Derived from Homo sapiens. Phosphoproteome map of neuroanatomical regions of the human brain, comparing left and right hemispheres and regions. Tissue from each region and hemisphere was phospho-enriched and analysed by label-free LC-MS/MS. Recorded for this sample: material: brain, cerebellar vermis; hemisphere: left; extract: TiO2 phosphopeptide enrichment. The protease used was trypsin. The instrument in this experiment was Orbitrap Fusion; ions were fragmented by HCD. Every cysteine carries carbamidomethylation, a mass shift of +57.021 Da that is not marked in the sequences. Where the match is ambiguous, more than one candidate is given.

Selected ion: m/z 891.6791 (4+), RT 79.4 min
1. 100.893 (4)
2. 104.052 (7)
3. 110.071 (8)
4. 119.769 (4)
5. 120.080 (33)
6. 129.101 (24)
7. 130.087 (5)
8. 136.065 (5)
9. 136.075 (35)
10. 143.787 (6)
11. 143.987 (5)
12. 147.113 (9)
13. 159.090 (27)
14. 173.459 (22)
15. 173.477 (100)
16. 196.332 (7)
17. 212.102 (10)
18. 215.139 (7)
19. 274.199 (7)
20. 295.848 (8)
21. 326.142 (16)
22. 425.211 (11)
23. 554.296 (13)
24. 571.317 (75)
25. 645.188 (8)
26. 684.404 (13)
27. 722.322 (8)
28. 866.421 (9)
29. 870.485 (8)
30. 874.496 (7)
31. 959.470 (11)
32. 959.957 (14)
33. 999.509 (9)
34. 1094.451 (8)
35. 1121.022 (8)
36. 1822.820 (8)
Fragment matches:
  104.052 imm(M)
  120.080 imm(F)
  129.101 y1-H2O
  130.087 y1-NH3
  136.075 imm(Y)
  147.113 y1
  159.090 imm(W)
  212.102 PN internal
  425.211 PNNV internal
  554.296 y5-NH3
  571.317 y5
  684.404 y6
  722.322 b6
  870.485 y7
  1094.451 b9
Match: MSM[Oxidation]KEVDEQMLSVQSKNSSYFVEWIPNNVK
Assignment confidence: tentative
Not ruled out: M[Oxidation]SMKEVDEQMLSVQSKNSSYFVEWIPNNVK, doubtful